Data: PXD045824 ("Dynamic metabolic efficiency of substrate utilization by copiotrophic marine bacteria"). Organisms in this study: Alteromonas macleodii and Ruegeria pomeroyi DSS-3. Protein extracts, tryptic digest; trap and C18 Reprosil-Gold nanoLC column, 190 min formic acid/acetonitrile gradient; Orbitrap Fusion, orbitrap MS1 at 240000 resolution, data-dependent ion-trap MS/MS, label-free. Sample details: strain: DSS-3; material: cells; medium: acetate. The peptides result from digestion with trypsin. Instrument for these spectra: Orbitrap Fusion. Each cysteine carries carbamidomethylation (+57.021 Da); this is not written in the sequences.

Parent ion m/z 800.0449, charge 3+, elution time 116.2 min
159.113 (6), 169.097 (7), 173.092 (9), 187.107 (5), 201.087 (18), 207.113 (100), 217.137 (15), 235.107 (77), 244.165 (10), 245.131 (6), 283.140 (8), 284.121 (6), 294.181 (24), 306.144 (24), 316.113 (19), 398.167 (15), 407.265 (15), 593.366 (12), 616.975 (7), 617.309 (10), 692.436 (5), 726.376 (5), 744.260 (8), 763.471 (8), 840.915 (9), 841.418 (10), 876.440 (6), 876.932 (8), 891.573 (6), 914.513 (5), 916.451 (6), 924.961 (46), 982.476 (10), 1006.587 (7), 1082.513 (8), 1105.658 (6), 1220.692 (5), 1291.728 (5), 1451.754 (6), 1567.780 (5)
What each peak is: y2 +FK (294.18); y3 +L (407.27); y5 +SV (593.37); y6 +V (692.44); y7 +A (763.47); y8 +K (891.57); y9 +D (1006.59); y10 +V (1105.66); y11 +D (1220.69); y12 +A (1291.73); y13 +C (1451.75); y13^2 (726.38); y15^2 +ND (840.92); y16^2 +A (876.44); y17^2 +P (924.96); y18^2 +D (982.48); y20^2 +AE (1082.51); b2 +AY (235.11); b3 +A (306.14); y17-NH3^2 (916.45); a2 (207.11); internal VS-CO (159.11); internal PA (169.10); internal AE-CO (173.09); internal VS (187.11); internal AE (201.09); internal PAN (283.14); internal DPA (284.12); internal AED (316.11); internal DPAN (398.17); y15^2 13C (841.42)
Rank 1: AYAEDPANDCADVDKAVSVLFK
Reliability: 0.99
Modified residues: only the fixed ones
Chemical formula: C104H160N26O37S
Precursor mass error: -1.2 ppm
Matched intensity: 87%
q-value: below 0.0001
Protein: Replication protein, putative (SPOA0303, Q5LKS6)
Precursor neutral mass: 2397.113 Da